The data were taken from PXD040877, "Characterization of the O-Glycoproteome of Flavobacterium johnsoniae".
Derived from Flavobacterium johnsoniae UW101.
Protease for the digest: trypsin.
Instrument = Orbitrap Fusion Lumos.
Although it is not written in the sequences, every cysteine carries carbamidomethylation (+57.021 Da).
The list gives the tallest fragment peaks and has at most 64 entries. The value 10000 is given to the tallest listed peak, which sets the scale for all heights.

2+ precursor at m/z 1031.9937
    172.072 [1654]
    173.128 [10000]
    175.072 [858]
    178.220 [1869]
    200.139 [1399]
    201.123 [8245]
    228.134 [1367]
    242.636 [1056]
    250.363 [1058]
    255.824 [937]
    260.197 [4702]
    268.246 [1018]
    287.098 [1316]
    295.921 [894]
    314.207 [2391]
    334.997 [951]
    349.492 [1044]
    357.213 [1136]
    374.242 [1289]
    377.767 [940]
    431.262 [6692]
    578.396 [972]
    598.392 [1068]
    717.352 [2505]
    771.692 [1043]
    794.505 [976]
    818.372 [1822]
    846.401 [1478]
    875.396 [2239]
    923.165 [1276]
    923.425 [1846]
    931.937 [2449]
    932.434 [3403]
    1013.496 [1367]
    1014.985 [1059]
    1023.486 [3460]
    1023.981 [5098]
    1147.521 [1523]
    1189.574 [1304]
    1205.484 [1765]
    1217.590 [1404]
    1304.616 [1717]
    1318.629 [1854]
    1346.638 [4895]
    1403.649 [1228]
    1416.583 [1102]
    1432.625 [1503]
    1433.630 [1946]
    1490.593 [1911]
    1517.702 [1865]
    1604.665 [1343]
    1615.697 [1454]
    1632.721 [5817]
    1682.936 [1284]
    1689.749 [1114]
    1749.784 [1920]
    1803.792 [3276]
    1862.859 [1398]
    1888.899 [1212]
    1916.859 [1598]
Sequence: SILNGEENRGFEGNDGNLK (0.99)
Modified residues: none
Formula: C85H135N27O33
Mass error: +0.6 ppm
Bond coverage: 12 of 18
Protein: YD repeat protein (Fjoh_0606, A5FMC0)
Location: 3032-3050
Measured neutral mass: 2061.973 Da
Residues whose order the peaks leave open: S1-I2, G5-R9, G10-F11
Ion assignments: 172.072 [int. NG]; 173.128 [a2]; 200.139 [int. LN-CO]; 201.123 [b2]; 228.134 [int. LN]; 260.197 [y2]; 287.098 [int. GND]; 314.207 [b3]; 357.213 [y3-NH3]; 374.242 [y3]; 431.262 [y4]; 717.352 [y7]; 818.372 [y15²⁺]; 846.401 [y8]; 875.396 [y16²⁺]; 923.425 [y17-NH3²⁺]; 931.937 [y17²⁺]; 932.434 [y17²⁺ iso1]; 1013.496 [b9]; 1023.486 [precursor-NH3²⁺]; 1023.981 [precursor-NH3²⁺ iso1]; 1189.574 [y11-NH3]; 1217.590 [b11]; 1346.638 [b12]; 1403.649 [b13]; 1517.702 [b14]; 1615.697 [b15-NH3]; 1632.721 [b15]; 1689.749 [b16]; 1749.784 [y16]; 1803.792 [b17]; 1862.859 [y17]; 1916.859 [b18]